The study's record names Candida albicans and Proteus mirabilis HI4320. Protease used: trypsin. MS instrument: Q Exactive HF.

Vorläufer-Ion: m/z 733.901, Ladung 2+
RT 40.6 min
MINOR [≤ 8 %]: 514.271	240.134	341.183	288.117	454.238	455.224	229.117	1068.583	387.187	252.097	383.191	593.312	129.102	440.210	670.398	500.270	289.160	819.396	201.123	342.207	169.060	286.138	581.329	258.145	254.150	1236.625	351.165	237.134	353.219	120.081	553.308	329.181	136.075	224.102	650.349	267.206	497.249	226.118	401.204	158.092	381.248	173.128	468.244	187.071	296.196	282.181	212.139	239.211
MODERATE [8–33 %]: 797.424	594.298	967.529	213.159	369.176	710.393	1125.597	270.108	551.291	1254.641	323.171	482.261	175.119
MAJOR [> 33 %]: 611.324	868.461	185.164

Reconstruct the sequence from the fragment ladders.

The precursor has m/z 733.901 and charge 2+, which gives a neutral mass of 1465.787 Da.

y ions in order from the C-terminus, measured from water plus a proton (19.018):
y1 175.119: +156.101 = R
y ion 289.160: +114.041 = tentatively N, or G + G
y ion 514.271: +225.111 = tentatively P + Q, order unknown
y ion 611.324: +97.053 = P
y ion 710.393: +99.069 = V
y ion 797.424: +87.031 = S
y ion 868.461: +71.037 = A
y ion 967.529: +99.068 = V
y ion 1068.583: +101.054 = T
y ion 1125.597: +57.014 = G
y ion 1254.641: +129.044 = E
What is left from the last y ion to MH+: 212.15 = tentatively L/I + V, order unknown

b ladder from the N-terminus, baseline proton = 1.007:
b2 213.159: +212.152 = tentatively L/I + V, order unknown
b ion 500.270: +287.111 = tentatively T + W, order unknown

Partial sequence: [212.152 Da]EGTVASVP[225.111 Da][114.041 Da]R.

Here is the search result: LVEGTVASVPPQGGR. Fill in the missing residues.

LV weighs 212.152, for the gap of 212.152.
PQ weighs 225.111, for the gap of 225.111.
GG weighs 114.043, for the gap of 114.041.
Calculated mass 1465.789 Da; observed 1465.787 Da.

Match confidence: 99%
Assignments: y1-NH3 158.09; EG-H2O internal 169.06; TV-CO internal 173.13; y1 175.12; a2 185.16; EG internal 187.07; TV internal 201.12; b2 213.16; PQ internal 226.12; VE internal 229.12; GTV-H2O internal 240.13; GTV internal 258.15; EGT-H2O internal 270.11; VEG internal 286.14; EGT internal 288.12; y3 289.16; PPQ internal 323.17; GTVA internal 329.18; VEGT internal 387.19; b5-H2O 482.26; y5-NH3 497.25; b5 500.27; y5 514.27; b6-H2O 581.33; y6-NH3 594.30; y6 611.32; y7 710.39; y8 797.42; y9 868.46; y10 967.53; y11 1068.58; y12 1125.60; y13-H2O 1236.63; y13 1254.64